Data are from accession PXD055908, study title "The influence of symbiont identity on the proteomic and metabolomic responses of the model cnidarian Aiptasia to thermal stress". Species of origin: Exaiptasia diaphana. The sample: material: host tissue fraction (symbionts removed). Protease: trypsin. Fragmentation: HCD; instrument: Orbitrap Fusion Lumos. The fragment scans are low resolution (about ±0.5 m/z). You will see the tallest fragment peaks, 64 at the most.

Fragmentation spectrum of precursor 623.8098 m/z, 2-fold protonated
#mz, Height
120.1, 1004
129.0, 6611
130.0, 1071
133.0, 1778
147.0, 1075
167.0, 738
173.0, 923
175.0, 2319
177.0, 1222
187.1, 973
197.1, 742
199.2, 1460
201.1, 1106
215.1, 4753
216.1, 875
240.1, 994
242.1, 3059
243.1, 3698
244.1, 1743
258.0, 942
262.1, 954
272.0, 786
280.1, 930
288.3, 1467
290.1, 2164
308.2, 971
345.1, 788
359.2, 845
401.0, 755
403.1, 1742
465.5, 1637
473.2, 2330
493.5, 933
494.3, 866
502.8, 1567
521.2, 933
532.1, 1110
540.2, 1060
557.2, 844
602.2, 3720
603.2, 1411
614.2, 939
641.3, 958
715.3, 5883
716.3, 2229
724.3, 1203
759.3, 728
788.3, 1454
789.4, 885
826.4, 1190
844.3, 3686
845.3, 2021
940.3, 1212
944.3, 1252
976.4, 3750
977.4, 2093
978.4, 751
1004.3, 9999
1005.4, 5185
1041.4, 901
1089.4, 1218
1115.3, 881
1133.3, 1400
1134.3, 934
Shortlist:
* LEC[Carbamidomethyl]ELENALR | 0.99
Theoretical neutral mass: 1245.6023 Da
Mass error: +2.2 ppm
Cleavages seen: 9 of 9
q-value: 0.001
Taxon: Exaiptasia diaphana
Identified fragments:
- 175.0: y1
- 288.3: y2
- 359.2: y3
- 473.2: y4
- 602.2: y5
- 715.3: y6
- 844.3: y7
- 1004.3: y8
- 502.8: y8++
- 1133.3: y9
- 243.1: b2
- 403.1: b3
- 532.1: b4
- 826.4: y7-H2O
- 215.1: a2
- 603.2: y5 isotope
- 716.3: y6 isotope
- 845.3: y7 isotope
- 1005.4: y8 isotope
- 1134.3: y9 isotope